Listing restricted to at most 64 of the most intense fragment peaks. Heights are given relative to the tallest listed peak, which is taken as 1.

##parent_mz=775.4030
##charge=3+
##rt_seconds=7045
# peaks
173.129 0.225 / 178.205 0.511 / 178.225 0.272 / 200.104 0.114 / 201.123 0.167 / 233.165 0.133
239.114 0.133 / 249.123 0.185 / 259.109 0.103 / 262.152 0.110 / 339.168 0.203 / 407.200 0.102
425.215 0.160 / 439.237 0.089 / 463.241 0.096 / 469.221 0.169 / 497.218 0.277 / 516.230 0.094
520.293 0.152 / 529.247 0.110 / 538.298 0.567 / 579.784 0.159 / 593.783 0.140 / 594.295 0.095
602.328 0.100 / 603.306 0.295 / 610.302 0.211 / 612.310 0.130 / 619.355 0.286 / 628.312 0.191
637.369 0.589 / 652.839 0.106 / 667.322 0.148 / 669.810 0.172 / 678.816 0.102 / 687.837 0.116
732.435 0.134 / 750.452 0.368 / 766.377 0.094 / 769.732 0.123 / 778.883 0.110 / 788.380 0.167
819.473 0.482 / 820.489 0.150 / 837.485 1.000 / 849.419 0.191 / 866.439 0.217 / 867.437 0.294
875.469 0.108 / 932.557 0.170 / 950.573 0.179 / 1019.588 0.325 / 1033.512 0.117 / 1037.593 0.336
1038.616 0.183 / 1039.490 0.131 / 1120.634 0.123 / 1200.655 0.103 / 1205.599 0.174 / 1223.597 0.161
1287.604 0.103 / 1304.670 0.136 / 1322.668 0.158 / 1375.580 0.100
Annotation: no assignments
Best hit: unknown

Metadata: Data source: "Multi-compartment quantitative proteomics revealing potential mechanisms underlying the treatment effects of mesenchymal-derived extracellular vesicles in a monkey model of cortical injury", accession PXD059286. The sample was prepared from Macaca mulatta. Recorded for this sample: material: depleted plasma; health: cortical injury of primary motor cortex; time: 14 days after injury (before second infusion). Peptides were generated by digestion with trypsin. Run on Orbitrap Fusion Lumos, fragmented with HCD.